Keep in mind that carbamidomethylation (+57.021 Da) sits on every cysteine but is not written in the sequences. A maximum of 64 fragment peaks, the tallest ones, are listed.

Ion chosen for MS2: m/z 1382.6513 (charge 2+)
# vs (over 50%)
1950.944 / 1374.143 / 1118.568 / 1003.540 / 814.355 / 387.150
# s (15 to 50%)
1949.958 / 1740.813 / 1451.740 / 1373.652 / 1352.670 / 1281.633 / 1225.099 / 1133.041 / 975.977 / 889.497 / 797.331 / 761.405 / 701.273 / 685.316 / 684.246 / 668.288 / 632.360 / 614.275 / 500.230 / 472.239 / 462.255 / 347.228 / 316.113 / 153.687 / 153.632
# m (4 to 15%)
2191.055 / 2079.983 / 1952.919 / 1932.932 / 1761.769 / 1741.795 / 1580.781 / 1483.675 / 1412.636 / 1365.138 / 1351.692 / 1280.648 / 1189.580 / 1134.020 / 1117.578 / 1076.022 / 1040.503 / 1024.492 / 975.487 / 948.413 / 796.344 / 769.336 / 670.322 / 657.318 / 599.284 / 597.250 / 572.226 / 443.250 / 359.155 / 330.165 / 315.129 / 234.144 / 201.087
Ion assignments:
mz,ion
234.144,y2
347.228,y3
462.255,y4
632.360,y6
761.405,y7
889.497,y8
1003.540,y9
1118.568,y10
1281.633,y11
1352.670,y12
1451.740,y13
1580.781,y14
1740.813,y15
1950.944,y17
975.977,y17^2
2079.983,y18
1040.503,y18^2
1076.022,y19^2
1133.041,y20^2
1189.580,y21^2
1225.099,y22^2
201.087,b2
316.113,b3
387.150,b4
500.230,b5
614.275,b6
685.316,b7
814.355,b8
1024.492,b10
1412.636,b13
1483.675,b14
1761.769,b16
1932.932,y17-H2O
597.250,b6-NH3
668.288,b7-NH3
796.344,b8-H2O
797.331,b8-NH3
359.155,a4
472.239,a5
657.318,a7
1373.652,precursor-H2O^2
1374.143,precursor-NH3^2
315.129,NAE internal
599.284,PLCEV internal
670.322,PLCEVA internal
ID: AEDAINAEPLCEVAYN(+0.98)NKEGIDLSK
Estimated probability: 0.98
Mods: deamidation on N16
Elemental formula: C117H186N30O45S
Monoisotopic mass: 2763.2909 Da
Intensity explained: 84%
Neutral mass: 2763.288 Da

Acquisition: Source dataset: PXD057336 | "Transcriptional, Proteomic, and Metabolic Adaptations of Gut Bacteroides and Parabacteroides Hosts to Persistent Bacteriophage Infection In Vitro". Proteolytic enzyme: trypsin. For these measurements the instrument was Orbitrap Exploris 480 and fragmentation was done by HCD.